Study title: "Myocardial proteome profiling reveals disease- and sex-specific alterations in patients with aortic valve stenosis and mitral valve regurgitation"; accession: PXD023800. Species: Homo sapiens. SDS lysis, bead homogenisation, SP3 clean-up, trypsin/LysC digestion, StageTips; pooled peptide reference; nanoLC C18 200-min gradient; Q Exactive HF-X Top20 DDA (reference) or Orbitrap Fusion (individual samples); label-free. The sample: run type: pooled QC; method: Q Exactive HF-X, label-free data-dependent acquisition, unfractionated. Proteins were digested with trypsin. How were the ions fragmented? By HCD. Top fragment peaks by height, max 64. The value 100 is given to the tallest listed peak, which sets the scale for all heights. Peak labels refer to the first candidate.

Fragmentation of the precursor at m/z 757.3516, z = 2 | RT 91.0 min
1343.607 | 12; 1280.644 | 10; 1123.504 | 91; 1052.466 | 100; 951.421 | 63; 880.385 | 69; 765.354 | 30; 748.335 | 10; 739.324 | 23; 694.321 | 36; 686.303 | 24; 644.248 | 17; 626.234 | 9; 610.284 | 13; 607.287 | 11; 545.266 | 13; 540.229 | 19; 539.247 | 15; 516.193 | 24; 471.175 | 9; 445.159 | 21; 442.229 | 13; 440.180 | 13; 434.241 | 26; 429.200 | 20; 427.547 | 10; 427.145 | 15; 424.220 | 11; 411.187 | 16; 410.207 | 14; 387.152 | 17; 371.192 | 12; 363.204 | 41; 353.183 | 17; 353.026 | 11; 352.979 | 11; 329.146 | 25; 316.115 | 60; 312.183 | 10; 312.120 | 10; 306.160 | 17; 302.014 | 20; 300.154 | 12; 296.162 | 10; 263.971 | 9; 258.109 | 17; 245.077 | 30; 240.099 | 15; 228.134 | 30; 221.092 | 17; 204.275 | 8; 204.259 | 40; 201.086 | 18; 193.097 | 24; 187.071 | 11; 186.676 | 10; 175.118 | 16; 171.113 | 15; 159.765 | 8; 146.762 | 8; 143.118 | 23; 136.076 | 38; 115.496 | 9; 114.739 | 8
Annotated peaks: 136.076 -> imm Y, 143.118 -> a_2, 171.113 -> b_2, 175.118 -> y_1, 187.071 -> internal AD, 193.097 -> internal GY-CO, 221.092 -> internal GY, 228.134 -> b_3, 258.109 -> internal ADA, 306.160 -> y_2, 545.266 -> b_6-H2O, 607.287 -> y_5, 694.321 -> y_6, 765.354 -> y_7, 880.385 -> y_8, 951.421 -> y_9, 1052.466 -> y_10, 1123.504 -> y_11
First choice: GLGYATADASATEMR
Confidence: 99%
Modifications: none; Chemical formula: C62H100N18O24S; Calculated monoisotopic mass: 1512.6879 Da; Bonds covered: 11 of 14; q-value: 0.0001; Source protein: Xin actin-binding repeat-containing protein 2 (XIRP2, A4UGR9); Organism: Homo sapiens; Stretches of unproven order: G1-L2, A11-E13